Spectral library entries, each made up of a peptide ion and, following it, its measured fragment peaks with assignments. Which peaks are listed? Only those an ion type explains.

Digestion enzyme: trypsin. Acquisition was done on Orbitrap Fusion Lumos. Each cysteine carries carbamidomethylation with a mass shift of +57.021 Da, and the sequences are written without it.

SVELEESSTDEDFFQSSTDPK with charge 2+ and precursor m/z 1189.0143
102.055 109 Imm-E
129.102 92 y1-H2O
147.113 87 y1
159.113 563 a2
187.107 624 b2
215.139 215 internal-EL-CO
225.123 122 internal-EL-H2O
226.154 132 y2-H2O
241.081 99 internal-EE-H2O
243.134 330 internal-EL
244.165 999 y2
259.092 182 internal-EE
276.134 118 internal-FQ
298.140 142 b3-H2O
316.150 859 b3
328.113 134 internal-EES-H2O
346.122 97 internal-EES
354.165 131 internal-ELE-H2O
360.103 80 internal-DED
372.176 203 internal-ELE
429.233 156 b4
540.265 94 b5-H2O
547.272 187 y5
634.303 357 y6
762.360 175 y7
909.431 138 y8
1056.495 119 y9
1171.517 128 y10
1415.578 91 y12
Posterior probability: 99%